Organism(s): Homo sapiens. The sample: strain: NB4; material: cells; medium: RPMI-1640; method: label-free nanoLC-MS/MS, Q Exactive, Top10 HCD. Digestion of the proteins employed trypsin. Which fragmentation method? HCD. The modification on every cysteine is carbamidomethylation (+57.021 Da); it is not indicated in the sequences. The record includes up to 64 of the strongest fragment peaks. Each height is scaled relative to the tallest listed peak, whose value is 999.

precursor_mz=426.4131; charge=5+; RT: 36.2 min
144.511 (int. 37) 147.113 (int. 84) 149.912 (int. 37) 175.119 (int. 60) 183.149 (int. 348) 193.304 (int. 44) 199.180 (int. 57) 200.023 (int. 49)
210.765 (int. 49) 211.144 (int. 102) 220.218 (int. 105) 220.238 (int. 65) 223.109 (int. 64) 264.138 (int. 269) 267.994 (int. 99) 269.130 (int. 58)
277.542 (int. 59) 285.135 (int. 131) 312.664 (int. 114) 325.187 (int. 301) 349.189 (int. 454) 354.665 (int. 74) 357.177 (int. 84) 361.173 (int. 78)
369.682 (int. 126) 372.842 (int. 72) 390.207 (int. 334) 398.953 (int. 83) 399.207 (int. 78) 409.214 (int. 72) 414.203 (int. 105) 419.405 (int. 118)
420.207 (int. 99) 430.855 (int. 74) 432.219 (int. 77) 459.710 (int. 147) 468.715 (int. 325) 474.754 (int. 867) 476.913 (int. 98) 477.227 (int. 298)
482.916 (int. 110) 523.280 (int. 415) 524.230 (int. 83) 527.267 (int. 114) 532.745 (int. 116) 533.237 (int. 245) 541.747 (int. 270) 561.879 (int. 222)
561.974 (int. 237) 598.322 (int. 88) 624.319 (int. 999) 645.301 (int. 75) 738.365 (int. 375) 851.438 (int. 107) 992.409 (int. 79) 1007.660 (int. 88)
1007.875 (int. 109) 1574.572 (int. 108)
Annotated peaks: 175.12 -> y1 | 183.15 -> internal PL-CO | 211.14 -> internal PL | 264.14 -> y5^2+ | 285.14 -> b2 | 312.66 -> y6^2+ | 325.19 -> internal PLN | 349.19 -> y10^3+ | 361.17 -> y7-NH3^2+ | 369.68 -> y7^2+ | 390.21 -> y4 | 420.21 -> b7^2+ | 468.72 -> b8-NH3^2+ | 474.75 -> y9^2+ | 477.23 -> b8^2+ | 523.28 -> y10^2+ | 527.27 -> y5 | 532.75 -> b9-H2O^2+ | 533.24 -> b9-NH3^2+ | 541.75 -> b9^2+ | 624.32 -> y6 | 738.37 -> y7 | 851.44 -> y8
Proposed sequence: FHKPEEANEPPLNPHGSAR selected as M+1
ID confidence: good, 90%
Modifications: none | Calculated mass: 2126.0293 Da | Backbone bonds with an ion: 11 of 18 | Observed mass: 2127.029 Da (M+1 peak)